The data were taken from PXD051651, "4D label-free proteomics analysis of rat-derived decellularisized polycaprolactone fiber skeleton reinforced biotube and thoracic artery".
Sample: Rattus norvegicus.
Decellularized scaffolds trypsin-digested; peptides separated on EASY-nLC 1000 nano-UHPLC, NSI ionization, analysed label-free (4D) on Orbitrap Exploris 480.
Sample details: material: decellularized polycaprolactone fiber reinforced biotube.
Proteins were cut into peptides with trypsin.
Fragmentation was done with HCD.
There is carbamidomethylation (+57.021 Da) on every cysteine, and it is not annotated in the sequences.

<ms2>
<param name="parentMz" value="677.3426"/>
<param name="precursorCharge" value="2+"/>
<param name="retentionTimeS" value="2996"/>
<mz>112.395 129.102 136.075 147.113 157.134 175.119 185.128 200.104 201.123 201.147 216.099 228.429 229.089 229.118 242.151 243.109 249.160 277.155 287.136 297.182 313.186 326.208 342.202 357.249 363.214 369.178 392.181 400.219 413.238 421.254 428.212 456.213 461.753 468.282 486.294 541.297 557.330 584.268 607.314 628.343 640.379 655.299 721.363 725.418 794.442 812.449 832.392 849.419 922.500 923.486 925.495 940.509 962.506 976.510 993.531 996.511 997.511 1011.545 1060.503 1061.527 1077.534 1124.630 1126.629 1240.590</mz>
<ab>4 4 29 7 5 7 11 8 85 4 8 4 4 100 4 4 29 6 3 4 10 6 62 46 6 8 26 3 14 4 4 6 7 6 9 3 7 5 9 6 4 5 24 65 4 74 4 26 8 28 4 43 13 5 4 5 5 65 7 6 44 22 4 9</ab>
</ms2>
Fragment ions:
- immonium Y, 136.075
- y1, 175.119
- a2, 249.160
- b2, 277.155
- b3, 392.181
- y3, 421.254
- y5, 607.314
- y6, 721.363
- y7-NH3, 832.392
- y7, 849.419
- y8, 962.506
- y9-NH3, 1060.503
- y9, 1077.534
- y10, 1240.590
Best candidate: IYDLQNGEFVR - 99%
Modified residues: none
Molecular formula: C61H92N16O19
Share of listed intensity explained: 22%
Bonds covered: 8 of 10
From protein: Fibroblast activation protein (Fap, A0A9K3Y732)
Position in protein: 132-142
Measured neutral mass: 1352.671 Da
Termini: one end was not made by the enzyme